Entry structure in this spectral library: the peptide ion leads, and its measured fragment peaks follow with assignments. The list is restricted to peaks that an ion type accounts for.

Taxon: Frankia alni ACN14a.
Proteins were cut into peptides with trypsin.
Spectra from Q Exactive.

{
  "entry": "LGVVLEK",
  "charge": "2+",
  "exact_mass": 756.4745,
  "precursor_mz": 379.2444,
  "mz": [72.081, 84.045, 84.081, 86.097, 129.102, 130.086, 143.118, 147.113, 157.097, 171.113, 171.149, 185.165, 199.144, 213.160, 215.139, 225.124, 243.134, 256.165, 258.145, 270.181, 276.155, 341.255, 342.202, 369.250, 389.239, 470.296, 488.307, 587.378, 644.396],
  "rel": [14, 1, 2, 100, 5, 2, 4, 7, 1, 9, 2, 2, 2, 2, 1, 2, 1, 8, 7, 2, 8, 1, 1, 2, 11, 1, 8, 4, 16],
  "ann": ["imm V", "imm E-H2O", "imm K-NH3", "imm L/I", "y1-H2O", "y1-NH3", "a2", "y1", "int GV", "b2", "int VV-CO", "int VL-CO", "int VV", "int VL", "int LE-CO", "int LE-H2O", "int LE", "int GVV", "y2-H2O", "b3", "y2", "a4", "int VLE", "b4", "y3", "y4-H2O", "y4", "y5", "y6"]
}
Probability: 99%

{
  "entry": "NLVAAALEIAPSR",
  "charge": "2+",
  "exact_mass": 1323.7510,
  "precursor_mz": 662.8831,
  "mz": [143.118, 158.092, 171.113, 175.119, 185.128, 185.165, 200.139, 211.107, 213.159, 214.118, 215.139, 228.135, 242.150, 243.133, 282.182, 284.196, 299.208, 309.191, 310.177, 313.187, 327.203, 342.175, 359.204, 381.212, 398.239, 430.242, 452.251, 469.277, 523.286, 540.315, 543.326, 636.366, 672.368, 782.445, 785.453, 856.490, 927.527, 980.549, 998.564, 1097.633],
  "rel": [6, 1, 7, 14, 2, 3, 87, 2, 3, 2, 11, 69, 4, 1, 1, 2, 6, 6, 7, 2, 52, 10, 29, 3, 10, 25, 6, 5, 6, 5, 24, 1, 27, 2, 30, 38, 43, 1, 100, 42],
  "ann": ["int VA-CO", "y1-NH3", "int VA", "y1", "int AL", "int LV-CO", "a2", "b2-NH3", "int LV", "int AAA", "int LE-CO", "b2", "int VAA", "int LE", "int IAP", "int LVA", "a3", "b3-H2O", "b3-NH3", "int VAAA", "b3", "y3-NH3", "y3", "b4-NH3", "b4", "y4", "b5-NH3", "b5", "b6-NH3", "b6", "y5", "b7-NH3", "y6", "b8", "y7", "y8", "y9", "y10-H2O", "y10", "y11"]
}
Probability: 99%

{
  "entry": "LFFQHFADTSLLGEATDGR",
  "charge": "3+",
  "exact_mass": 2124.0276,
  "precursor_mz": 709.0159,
  "mz": [158.092, 159.076, 171.113, 173.092, 173.128, 175.119, 187.071, 199.181, 201.088, 201.123, 227.176, 232.140, 233.165, 258.109, 261.160, 300.155, 347.168, 413.191, 448.215, 503.743, 519.252, 560.265, 588.780, 589.275, 630.287, 648.294, 673.347, 687.305, 705.316, 800.395, 818.401, 891.451, 931.484, 1006.482, 1018.514, 1089.524, 1107.530, 1176.549, 1194.561, 1289.632, 1307.645],
  "rel": [3, 2, 5, 3, 3, 10, 5, 4, 4, 3, 3, 37, 11, 3, 7, 3, 5, 2, 12, 3, 25, 2, 5, 4, 2, 14, 5, 5, 100, 2, 32, 6, 5, 8, 2, 3, 3, 19, 10, 9, 4],
  "ann": ["y1-NH3", "int AD-CO", "int LG", "int AT", "int SL-CO", "y1", "int AD", "int LL-CO", "int EA", "int SL", "int LL", "y2", "a2", "int GEA", "b2", "int LGE", "y3", "int FQH", "y4", "b8^2+", "y5", "int FFQH", "b10-H2O^2+", "b10-NH3^2+", "y6-H2O", "y6", "b5", "y7-H2O", "y7", "y8-H2O", "y8", "b7", "y9", "b8", "y10", "b9-H2O", "b9", "b10-H2O", "b10", "b11-H2O", "b11"]
}
Probability: 99%

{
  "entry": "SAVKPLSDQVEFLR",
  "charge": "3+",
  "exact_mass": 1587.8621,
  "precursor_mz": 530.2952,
  "mz": [120.081, 131.082, 143.118, 159.077, 171.114, 173.129, 175.119, 183.113, 183.150, 201.124, 211.145, 228.134, 228.171, 229.118, 244.093, 258.144, 271.176, 288.204, 298.176, 339.239, 387.220, 413.204, 435.272, 541.261, 546.304, 564.315, 593.810, 596.386, 602.321, 663.384, 666.374, 683.410, 774.416, 791.443, 798.442, 906.474, 926.494, 993.498, 1203.632],
  "rel": [16, 70, 8, 48, 5, 13, 57, 7, 16, 14, 9, 6, 10, 7, 6, 8, 9, 11, 5, 5, 7, 12, 37, 10, 15, 100, 5, 6, 9, 51, 5, 6, 22, 10, 12, 5, 14, 9, 13],
  "ann": ["imm F", "a2", "int AV-CO", "b2", "int AV", "int LS-CO", "y1", "int LS-H2O", "int PL-CO", "int LS", "int PL", "int QV", "int VK", "int VE", "int DQ", "b3", "y2-NH3", "y2", "int PLS", "int KPL", "y6-H2O^2+", "int PLSD", "y3", "int PLSDQ", "y4-H2O", "y4", "y10-NH3^2+", "b6", "y10^2+", "y5", "y11^2+", "b7", "y6-NH3", "y6", "b8", "y7", "b9", "y8", "y10"]
}
Probability: 99%